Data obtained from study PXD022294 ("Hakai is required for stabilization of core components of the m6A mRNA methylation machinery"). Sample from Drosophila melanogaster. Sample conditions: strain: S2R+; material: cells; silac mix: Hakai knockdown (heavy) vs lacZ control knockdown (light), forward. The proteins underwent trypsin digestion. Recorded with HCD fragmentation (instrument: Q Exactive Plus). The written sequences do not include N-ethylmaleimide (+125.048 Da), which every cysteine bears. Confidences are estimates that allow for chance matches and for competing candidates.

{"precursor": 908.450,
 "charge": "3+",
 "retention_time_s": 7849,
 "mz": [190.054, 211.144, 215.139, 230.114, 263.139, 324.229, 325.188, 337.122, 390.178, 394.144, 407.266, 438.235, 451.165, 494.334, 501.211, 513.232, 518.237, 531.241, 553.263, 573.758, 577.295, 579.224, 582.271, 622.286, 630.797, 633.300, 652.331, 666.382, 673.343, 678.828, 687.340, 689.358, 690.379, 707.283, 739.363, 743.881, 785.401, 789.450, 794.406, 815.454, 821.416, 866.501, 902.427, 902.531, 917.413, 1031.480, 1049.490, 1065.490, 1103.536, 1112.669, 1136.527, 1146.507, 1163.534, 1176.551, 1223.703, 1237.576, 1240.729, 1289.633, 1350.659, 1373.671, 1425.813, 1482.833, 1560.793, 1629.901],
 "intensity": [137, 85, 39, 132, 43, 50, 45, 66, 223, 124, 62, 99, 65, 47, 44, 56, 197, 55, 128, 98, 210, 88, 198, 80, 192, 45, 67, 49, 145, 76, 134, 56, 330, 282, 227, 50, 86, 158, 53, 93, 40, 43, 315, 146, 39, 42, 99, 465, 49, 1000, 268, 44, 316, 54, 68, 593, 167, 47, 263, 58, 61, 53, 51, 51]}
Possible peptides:
1) TQDSVKDFQNPLITAYYSVDYQK	very high, 99%
Modified residues: none
Elemental formula: C123H183N29O41
Theoretical neutral mass: 2722.3126 Da
Share of listed intensity explained: 54%
Bond coverage: 14 of 22
Neutral mass: 2722.328 Da
Ion assignments:
211.144 → internal-PL
215.139 → internal-IT
230.114 → b2
324.229 → internal-PLI
325.188 → internal-NPL
390.178 → internal-FQN
438.235 → y3
513.232 → b5-H2O
531.241 → b5
553.263 → y4
573.758 → b10-NH3²⁺
582.271 → b10²⁺
622.286 → b11-NH3²⁺
630.797 → b11²⁺
652.331 → y5
678.828 → b12-NH3²⁺
687.340 → b12²⁺
739.363 → y6
743.881 → b13²⁺
785.401 → b14-H2O²⁺
794.406 → b14²⁺
821.416 → b15-NH3²⁺
902.427 → y7
1031.480 → b9-H2O
1049.490 → b9
1065.490 → y8
1136.527 → y9
1146.507 → b10-NH3
1163.534 → b10
1237.576 → y10
1350.659 → y11
1373.671 → b12
1560.793 → y13